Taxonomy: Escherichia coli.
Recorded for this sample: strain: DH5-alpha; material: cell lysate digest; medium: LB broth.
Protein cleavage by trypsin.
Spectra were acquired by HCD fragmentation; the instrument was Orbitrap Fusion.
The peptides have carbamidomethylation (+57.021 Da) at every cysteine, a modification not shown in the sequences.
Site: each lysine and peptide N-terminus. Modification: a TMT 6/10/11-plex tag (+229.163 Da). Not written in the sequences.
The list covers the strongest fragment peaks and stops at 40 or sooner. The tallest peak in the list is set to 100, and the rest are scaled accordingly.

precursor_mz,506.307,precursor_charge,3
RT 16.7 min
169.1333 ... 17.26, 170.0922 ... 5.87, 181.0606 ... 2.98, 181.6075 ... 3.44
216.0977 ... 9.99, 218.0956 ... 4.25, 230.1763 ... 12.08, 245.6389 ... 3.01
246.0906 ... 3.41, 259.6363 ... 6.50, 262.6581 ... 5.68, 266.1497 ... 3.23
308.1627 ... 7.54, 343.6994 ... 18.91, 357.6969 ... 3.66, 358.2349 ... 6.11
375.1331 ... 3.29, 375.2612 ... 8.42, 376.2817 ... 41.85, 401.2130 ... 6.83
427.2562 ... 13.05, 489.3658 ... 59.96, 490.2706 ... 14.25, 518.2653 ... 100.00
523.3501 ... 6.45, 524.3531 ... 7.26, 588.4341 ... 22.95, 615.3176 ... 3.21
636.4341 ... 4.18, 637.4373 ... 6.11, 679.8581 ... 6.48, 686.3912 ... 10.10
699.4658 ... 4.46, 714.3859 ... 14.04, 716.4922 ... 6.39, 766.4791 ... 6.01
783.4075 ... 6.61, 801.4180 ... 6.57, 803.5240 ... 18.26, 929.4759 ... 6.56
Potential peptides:
* AGCPVSQVLK	0.99
Intensity explained: 67% | Protein: Peroxiredoxin OsmC (osmC, P0C0L2) | Organism: Escherichia coli
Fragment matches: 216.0977 int(SQ); 358.2349 b2; 376.2817 y1; 489.3658 y2; 490.2706 a3; 518.2653 b3; 588.4341 y3; 615.3176 b4; 686.3912 a5; 699.4658 y4-NH3; 714.3859 b5; 716.4922 y4; 783.4075 b6-H2O; 801.4180 b6; 803.5240 y5; 929.4759 b7